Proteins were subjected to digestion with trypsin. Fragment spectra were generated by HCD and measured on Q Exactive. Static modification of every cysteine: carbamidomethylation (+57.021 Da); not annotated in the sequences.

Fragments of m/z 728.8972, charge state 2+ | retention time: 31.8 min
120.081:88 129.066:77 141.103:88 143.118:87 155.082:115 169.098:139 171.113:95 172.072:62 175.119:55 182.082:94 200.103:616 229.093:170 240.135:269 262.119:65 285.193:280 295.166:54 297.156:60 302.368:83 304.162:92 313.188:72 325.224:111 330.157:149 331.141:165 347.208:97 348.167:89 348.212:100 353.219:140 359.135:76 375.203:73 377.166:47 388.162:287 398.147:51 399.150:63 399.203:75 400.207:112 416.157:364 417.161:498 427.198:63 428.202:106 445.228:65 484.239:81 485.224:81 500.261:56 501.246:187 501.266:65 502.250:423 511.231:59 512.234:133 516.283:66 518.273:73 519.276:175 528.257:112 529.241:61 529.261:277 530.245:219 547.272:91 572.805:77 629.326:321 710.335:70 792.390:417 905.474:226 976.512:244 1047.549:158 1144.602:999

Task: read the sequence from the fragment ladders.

The precursor ion (m/z 728.8972, charge 2+) has a neutral mass of 1455.780 Da.

For the y series, read from the C-terminus and start from water plus a proton (19.018):
y1 175.119: +156.101 = R
y2 304.162: +129.043 = E
y? 629.326: +325.164 = an unresolved gap
y? 792.390: +163.064 = Y
y? 905.474: +113.084 = L/I
y? 976.512: +71.038 = A
y? 1047.549: +71.037 = A
y? 1144.602: +97.053 = P
What is left from the last y ion to MH+: 312.19 = a gap consistent with R + R

b series, read from the N-terminus, beginning at a proton (1.007):
b? 129.066: +128.059 = a gap that fits Q, or A + G (order open)
b? 200.103: +71.037 = A
b? 313.188: +113.085 = L/I

The steps fix [128.059 Da]ALPAALY[325.164 Da]ER, where a mass stands for residues that they leave open. L is written for L/I.

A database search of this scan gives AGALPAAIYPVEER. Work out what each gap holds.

128.059 Da is AG, whose residues add up to 128.059.
325.164 Da is PVE, whose residues add up to 325.164.
Peptide mass: 1455.772 Da (calculated).

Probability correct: 99%
Peak annotations: 129.07 b2; 175.12 y1; 200.10 b3; 240.14 internal PAA; 285.19 a4; 304.16 y2; 313.19 b4; 353.22 internal ALPA; 516.28 internal PAAIY; 572.81 y10^2; 629.33 y5; 792.39 y6; 905.47 y7; 976.51 y8; 1047.55 y9; 1144.60 y10